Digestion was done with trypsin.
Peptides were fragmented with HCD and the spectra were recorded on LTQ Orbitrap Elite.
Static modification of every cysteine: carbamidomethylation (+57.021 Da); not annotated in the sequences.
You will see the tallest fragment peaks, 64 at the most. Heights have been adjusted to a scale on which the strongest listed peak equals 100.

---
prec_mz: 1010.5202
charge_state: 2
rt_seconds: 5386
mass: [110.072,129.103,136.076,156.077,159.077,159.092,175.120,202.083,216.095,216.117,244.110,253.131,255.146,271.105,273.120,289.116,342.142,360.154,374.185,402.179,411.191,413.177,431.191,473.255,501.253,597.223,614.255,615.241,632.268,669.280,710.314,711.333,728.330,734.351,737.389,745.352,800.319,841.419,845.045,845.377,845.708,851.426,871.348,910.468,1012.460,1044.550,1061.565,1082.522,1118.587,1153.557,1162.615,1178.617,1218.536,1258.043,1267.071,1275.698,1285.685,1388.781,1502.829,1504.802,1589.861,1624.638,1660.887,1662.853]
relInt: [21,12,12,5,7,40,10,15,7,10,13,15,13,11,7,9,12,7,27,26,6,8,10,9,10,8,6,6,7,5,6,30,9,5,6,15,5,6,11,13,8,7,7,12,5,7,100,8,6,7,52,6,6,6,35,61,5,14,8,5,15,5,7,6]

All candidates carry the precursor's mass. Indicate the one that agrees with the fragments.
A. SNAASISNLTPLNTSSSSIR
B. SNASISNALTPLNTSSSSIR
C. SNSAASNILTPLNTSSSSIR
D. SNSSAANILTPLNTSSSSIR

Candidate C.

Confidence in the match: very strong
Fragment matches: 159.077 = internal SA | 175.120 = y1 | 202.083 = b2 | 271.105 = b3-H2O | 273.120 = internal NSA | 289.116 = b3 | 342.142 = b4-H2O | 360.154 = b4 | 413.177 = b5-H2O | 431.191 = b5 | 614.255 = b7-H2O | 615.241 = b7-NH3 | 632.268 = b7 | 728.330 = b8-NH3 | 737.389 = y7 | 745.352 = b8 | 851.426 = y8 | 1061.565 = y10 | 1162.615 = y11 | 1275.698 = y12 | 1388.781 = y13 | 1502.829 = y14 | 1589.861 = y15 | 1660.887 = y16